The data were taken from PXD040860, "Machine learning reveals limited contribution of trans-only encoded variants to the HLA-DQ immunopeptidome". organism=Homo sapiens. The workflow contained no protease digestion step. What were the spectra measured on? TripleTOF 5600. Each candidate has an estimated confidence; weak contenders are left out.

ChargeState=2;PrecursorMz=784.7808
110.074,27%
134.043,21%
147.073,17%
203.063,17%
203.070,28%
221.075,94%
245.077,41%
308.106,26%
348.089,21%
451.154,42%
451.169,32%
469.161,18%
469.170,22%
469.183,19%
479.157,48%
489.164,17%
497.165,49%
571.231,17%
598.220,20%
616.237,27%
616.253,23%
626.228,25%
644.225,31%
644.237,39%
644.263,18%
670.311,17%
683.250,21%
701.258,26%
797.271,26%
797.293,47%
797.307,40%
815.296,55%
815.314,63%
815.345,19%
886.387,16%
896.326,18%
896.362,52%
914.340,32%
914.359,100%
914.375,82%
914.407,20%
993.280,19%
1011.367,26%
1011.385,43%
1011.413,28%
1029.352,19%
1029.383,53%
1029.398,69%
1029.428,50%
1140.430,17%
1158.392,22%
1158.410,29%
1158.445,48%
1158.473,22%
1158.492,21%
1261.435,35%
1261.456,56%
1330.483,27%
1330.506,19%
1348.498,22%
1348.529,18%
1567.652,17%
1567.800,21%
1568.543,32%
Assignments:
| m/z | ion |
|---|---|
| 134.043 | y1 +D |
| 221.075 | y2 +S |
| 308.106 | y3 +S |
| 245.077 | b2 +ED |
| 497.165 | b4 +DH |
| 644.237 | b5 +F |
| 701.258 | b6 +G |
| 815.296 | b7 +N |
| 914.359 | b8 +V |
| 1029.398 | b9 +D |
| 1158.445 | b10 +E |
| 1261.435 | b11 +C |
| 1348.498 | b12 +S |
| 203.063 | y2-H2O |
| 479.157 | b4-H2O |
| 626.228 | b5-H2O |
| 683.250 | b6-H2O |
| 797.293 | b7-H2O |
| 896.362 | b8-H2O |
| 1011.385 | b9-H2O |
| 1140.430 | b10-H2O |
| 1330.483 | b12-H2O |
| 469.170 | a4 |
| 616.237 | a5 |
| 1568.543 | parent |
| 348.089 | int. DEC |
| 110.074 | imm. H |
Candidates, best first:
* EDDHFGNVDECSSD, 99%
Formula: C61H85N17O30S; Mass error: +6.5 ppm; Bond coverage: 11 of 13; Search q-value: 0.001